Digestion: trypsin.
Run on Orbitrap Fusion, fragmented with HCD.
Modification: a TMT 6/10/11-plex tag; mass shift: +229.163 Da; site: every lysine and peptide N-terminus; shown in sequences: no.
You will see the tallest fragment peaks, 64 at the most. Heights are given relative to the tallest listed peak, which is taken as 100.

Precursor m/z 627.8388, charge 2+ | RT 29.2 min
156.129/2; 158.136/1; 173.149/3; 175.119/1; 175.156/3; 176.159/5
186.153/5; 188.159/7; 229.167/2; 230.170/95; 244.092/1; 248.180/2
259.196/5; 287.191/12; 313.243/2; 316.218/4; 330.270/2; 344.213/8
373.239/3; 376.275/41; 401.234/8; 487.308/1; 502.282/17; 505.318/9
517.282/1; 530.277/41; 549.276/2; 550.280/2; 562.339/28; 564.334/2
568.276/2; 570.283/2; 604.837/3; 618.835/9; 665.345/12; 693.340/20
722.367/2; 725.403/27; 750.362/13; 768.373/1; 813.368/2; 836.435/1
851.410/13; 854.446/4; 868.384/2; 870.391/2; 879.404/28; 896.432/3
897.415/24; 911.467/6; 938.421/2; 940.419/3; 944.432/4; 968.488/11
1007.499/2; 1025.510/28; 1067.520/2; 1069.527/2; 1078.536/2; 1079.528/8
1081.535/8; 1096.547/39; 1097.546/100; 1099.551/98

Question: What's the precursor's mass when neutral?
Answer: With 1.00728 as the proton mass, (m/z − 1.00728) × 2 = 1253.663 Da.

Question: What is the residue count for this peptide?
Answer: Residue count: 8.

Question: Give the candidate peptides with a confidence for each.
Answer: GGGEYGEK
Estimated probability: 0.99

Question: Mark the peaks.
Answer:
cleaved tag: 230.170
internal GGE: 244.092
a1+: 259.196
b1+: 287.191
a2+: 316.218
b2+: 344.213
a3+: 373.239
y1+: 376.275
b3+: 401.234
y2-H2O+: 487.308
a4+: 502.282
y2+: 505.318
b4+: 530.277
y3+: 562.339
precursor-H2O++: 618.835
a5+: 665.345
b5+: 693.340
a6+: 722.367
y4+: 725.403
b6+: 750.362
y5-H2O+: 836.435
a7+: 851.410
y5+: 854.446
b7+: 879.404
y6+: 911.467
y7+: 968.488

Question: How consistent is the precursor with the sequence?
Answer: The theoretical value, m/z 627.8402, yields a relative error of -2.2 ppm.

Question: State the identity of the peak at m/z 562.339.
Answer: mz=562.339; ion=y3+; description=the last 3 residues (GEK), charge 1+